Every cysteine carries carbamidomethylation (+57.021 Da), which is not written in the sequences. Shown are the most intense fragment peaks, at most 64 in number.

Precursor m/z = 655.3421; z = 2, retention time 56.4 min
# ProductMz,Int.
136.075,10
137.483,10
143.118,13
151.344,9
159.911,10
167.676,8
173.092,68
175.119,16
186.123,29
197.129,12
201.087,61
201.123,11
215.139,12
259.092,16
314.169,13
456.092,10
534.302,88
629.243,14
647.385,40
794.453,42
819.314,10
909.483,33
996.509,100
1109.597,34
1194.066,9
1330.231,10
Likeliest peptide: AELSDFLPYVR
Assignment confidence: 0.99
PTMs: none
Elemental formula: C61H92N14O18
Calculated mass: 1308.6714 Da
Neutral mass: 1308.670 Da
Residues whose order the peaks leave open: A1-E2, P8-V10
Fragment annotation: 996.509 = y8, 534.302 = y4, 173.092 = a2, 201.087 = b2, 794.453 = y6, 647.385 = y5, 1109.597 = y9, 909.483 = y7, 175.119 = y1, 314.169 = b3, 201.123 = int LS, 136.075 = imm Y

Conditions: Phages purified on CsCl gradient, dialyzed, acetone precipitated, urea denatured, reduced/alkylated, C18 SPE cleanup, overnight trypsin digestion; nano-LC on C18 EasySpray column, 90 min gradient, DDA on Orbitrap Fusion Lumos. The sample: organism: Escherichia phage; strain: phi315; material: CsCl-purified phage particles; shiga toxin gene: absent. The protein sample was treated with trypsin for digestion. The instrument in this experiment was Orbitrap Fusion Lumos; ions were fragmented by HCD.